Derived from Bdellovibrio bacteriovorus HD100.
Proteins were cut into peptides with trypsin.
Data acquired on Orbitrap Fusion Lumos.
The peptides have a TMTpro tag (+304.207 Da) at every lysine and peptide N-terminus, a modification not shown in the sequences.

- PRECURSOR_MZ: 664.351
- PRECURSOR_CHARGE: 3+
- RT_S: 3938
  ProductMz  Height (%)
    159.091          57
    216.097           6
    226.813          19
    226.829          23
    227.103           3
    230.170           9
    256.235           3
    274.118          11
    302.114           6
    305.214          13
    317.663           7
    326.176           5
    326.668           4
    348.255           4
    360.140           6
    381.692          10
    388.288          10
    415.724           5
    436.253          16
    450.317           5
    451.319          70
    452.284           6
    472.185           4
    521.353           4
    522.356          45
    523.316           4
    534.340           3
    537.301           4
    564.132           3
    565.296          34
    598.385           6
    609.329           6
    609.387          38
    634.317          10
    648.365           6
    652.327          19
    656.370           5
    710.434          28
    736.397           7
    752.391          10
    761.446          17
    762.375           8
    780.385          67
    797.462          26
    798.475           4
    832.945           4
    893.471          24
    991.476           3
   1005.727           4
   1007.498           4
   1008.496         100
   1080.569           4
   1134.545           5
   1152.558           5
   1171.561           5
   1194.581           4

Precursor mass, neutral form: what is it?
Taking the proton mass 1.00728 off the m/z and then multiplying by 3 gives 1990.031 Da.

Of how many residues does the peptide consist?
Its length is 12 residues.

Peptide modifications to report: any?
No.

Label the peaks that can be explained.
{"imm(W)": 159.091, "internal SQ": 216.097, "internal WS": 274.118, "internal DW": 302.114, "whole tag": 305.214, "b1": 436.253, "y1": 451.319, "y2": 522.356, "a2": 537.301, "b2": 565.296, "y3": 609.387, "b3-H2O": 634.317, "b3": 652.327, "y4": 710.434, "a4": 752.391, "b4-H2O": 762.375, "b4": 780.385, "y5": 797.462, "b5": 893.471, "b6-NH3": 991.476, "b6": 1008.496, "y7-H2O": 1080.569, "b7": 1194.581}

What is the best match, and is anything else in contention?
MESQIDWSTSAK [confident, 99%]